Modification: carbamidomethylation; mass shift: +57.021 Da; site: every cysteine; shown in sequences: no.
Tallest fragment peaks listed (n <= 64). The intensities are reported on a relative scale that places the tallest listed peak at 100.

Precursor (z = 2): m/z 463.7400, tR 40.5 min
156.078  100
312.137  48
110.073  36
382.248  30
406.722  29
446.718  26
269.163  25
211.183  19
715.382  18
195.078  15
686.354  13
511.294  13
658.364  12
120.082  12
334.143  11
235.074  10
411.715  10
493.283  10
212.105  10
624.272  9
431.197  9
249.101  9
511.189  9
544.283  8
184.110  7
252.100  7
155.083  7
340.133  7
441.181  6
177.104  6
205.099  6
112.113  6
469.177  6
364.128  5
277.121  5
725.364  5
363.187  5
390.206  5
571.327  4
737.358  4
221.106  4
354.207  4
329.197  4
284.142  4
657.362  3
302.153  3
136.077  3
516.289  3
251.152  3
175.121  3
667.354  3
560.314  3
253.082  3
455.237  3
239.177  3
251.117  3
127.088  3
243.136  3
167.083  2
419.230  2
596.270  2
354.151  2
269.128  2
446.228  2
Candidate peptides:
1) NPGFEIIH [highly likely]
PTMs: none; Chemical formula: C43H63N11O12; Error: -0.3 ppm; Bonds covered: 7 of 7; Protein match: Phenylalanine--tRNA ligase beta subunit (FARSB, Q9NSD9); Protein positions: 505-512; Precursor neutral mass: 925.465 Da
Fragment ions: 156.078: y1 +H, 269.163: y2 +I, 382.248: y3 +I, 511.294: y4 +E, 658.364: y5 +F, 715.382: y6 +G, 406.722: y7^2 +P, 212.105: b2 +NP, 269.128: b3 +G, 251.152: y2-H2O, 493.283: y4-H2O, 195.078: b2-NH3, 251.117: b3-H2O, 252.100: b3-NH3, 184.110: a2, 127.088: internal PG-CO, 155.083: internal PG, 177.104: internal GF-CO, 205.099: internal GF, 243.136: internal EI, 277.121: internal FE, 302.153: internal PGF, 334.143: internal GFE, 390.206: internal FEI, 431.197: internal PGFE, 544.283: internal PGFEI, 657.362: internal PGFEII, 110.073: Imm-H, 120.082: Imm-F

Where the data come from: Source species: Homo sapiens. Peptide fragmentation: HCD.